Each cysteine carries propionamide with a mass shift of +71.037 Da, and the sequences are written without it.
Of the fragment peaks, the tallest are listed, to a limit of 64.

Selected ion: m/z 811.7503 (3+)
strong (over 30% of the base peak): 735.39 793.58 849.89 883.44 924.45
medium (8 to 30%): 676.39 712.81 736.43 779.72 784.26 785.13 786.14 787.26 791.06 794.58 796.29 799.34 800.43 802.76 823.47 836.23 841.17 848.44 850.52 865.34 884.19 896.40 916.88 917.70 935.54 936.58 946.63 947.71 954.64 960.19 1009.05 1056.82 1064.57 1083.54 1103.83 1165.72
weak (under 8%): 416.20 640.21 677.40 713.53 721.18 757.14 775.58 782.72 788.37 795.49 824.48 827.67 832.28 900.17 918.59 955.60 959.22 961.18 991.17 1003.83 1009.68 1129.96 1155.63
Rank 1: AKEEAIEVEGVITESLPNAMFR (99%)
Backbone bonds with an ion: 10 of 21; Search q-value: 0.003; Observed mass: 2432.229 Da; Stretches of unproven order: A1-I6, V8-V11, P17-A19, F21-R22
Peak labels:
| m/z | ion |
|---|---|
| 735.39 | y6 |
| 848.44 | y7 |
| 935.54 | y8 |
| 1064.57 | y9 |
| 1165.72 | y10 |
| 832.28 | y15^2 |
| 896.40 | y16^2 |
| 1155.63 | b11 |
| 793.58 | b15^2 |
| 849.89 | b16^2 |
| 991.17 | b19^2 |
| 1056.82 | b20^2 |
| 676.39 | b13-H2O^2 |
| 841.17 | b16-H2O^2 |
| 946.63 | b18-H2O^2 |
| 736.43 | y6 M+1 |
| 936.58 | y8 M+1 |

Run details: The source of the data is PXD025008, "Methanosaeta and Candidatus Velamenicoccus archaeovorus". Peptides were generated by digestion with trypsin. How were the spectra acquired? On LTQ Orbitrap Velos, using CID. The fragment scans are low resolution (about ±0.5 m/z).